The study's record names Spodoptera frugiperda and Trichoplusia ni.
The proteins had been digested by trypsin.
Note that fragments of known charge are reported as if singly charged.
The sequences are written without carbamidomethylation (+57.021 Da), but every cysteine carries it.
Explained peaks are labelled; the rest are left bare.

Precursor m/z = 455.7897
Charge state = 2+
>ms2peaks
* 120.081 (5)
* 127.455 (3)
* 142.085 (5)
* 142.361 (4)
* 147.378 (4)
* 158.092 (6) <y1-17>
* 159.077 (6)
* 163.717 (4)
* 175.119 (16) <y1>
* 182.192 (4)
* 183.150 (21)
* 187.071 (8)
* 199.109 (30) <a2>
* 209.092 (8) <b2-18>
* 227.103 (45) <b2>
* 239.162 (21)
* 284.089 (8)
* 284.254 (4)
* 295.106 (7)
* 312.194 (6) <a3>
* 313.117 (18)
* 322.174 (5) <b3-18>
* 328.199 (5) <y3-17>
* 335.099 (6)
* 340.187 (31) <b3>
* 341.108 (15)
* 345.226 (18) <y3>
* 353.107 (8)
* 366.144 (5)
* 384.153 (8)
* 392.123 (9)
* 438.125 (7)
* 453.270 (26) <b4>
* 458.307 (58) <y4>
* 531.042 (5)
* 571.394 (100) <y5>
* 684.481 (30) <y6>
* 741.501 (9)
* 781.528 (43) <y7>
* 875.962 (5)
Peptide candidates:
#1 EPLLLAVR (0.75)